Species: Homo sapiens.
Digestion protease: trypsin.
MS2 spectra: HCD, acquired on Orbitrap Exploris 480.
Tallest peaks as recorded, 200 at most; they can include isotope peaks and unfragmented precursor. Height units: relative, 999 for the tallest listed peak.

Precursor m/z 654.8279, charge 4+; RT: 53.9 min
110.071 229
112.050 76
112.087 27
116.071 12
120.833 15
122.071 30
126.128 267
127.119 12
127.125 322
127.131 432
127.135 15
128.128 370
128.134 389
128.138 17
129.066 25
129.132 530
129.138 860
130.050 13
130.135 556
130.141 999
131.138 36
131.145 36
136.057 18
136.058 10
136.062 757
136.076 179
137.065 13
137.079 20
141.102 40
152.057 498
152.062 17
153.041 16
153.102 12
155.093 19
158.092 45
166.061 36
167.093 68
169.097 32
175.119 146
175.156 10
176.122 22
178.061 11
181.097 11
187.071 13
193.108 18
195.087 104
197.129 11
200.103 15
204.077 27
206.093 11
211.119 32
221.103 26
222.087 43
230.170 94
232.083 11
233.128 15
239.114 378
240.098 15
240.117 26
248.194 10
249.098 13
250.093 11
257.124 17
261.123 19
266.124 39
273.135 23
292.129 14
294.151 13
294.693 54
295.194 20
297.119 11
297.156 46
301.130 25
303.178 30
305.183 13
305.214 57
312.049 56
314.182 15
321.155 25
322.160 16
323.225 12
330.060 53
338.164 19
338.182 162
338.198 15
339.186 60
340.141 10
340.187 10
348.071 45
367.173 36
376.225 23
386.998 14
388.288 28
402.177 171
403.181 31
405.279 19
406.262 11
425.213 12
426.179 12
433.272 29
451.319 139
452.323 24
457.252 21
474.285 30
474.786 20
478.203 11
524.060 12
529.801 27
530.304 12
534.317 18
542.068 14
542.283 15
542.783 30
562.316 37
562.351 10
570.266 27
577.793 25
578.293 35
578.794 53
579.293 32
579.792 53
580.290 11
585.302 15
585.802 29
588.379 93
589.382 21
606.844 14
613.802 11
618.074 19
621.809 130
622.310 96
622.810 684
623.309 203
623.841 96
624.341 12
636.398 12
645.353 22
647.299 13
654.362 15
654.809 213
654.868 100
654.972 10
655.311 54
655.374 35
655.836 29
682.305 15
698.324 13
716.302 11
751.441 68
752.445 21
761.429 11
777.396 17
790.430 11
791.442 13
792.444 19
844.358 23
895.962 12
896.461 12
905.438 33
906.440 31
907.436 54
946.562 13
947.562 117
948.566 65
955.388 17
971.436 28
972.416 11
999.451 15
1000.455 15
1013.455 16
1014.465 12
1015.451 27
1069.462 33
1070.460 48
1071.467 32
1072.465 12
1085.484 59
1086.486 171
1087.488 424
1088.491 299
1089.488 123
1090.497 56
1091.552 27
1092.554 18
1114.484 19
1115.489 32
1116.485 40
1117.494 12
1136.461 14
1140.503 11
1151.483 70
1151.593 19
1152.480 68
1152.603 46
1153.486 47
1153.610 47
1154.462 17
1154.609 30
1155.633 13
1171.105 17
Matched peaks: 451.319 (y1+), 588.379 (y2+), 294.693 (y2++), 751.441 (y3+), 376.225 (y3++), 947.562 (y5+), 474.285 (y5++), 606.844 (y7++), 895.962 (y12++), 239.114 (b2+), 402.177 (b3+), 570.266 (b5+), 698.324 (b6+), 529.801 (y6-NH3++), 221.103 (b2-H2O+), 211.119 (a2+), 297.156 (int(PAQ)), 367.173 (int(QTH)), 425.213 (int(PAQQ)), 110.071 (H immonium), 136.076 (Y immonium), 305.214 (cleaved tag), 126.128 (reporter), 127.119 (reporter), 127.125 (reporter), 127.131 (reporter), 127.135 (reporter), 128.128 (reporter), 128.134 (reporter), 128.138 (reporter), 129.132 (reporter), 129.138 (reporter), 130.135 (reporter), 130.141 (reporter), 131.138 (reporter), 131.145 (reporter), 137.079 (Y immonium M+1), 240.117 (b2+ M+1), 295.194 (y2++ M+1), 403.181 (b3+ M+1), 452.323 (y1+ M+1), 474.786 (y5++ M+1), 530.304 (y6-NH3++ M+1), 589.382 (y2+ M+1), 752.445 (y3+ M+1), 896.461 (y12++ M+1), 948.566 (y5+ M+1)
Assignment: THYPAQQGEYQTHQPVYHK(tmtpro)
How sure: strong, 90%
Modifications: a TMTpro tag on K19 | Theoretical neutral mass: 2615.2842 Da | Backbone bonds with an ion: 10 of 18 | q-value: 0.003 | Species: Homo sapiens | Neutral mass: 2615.282 Da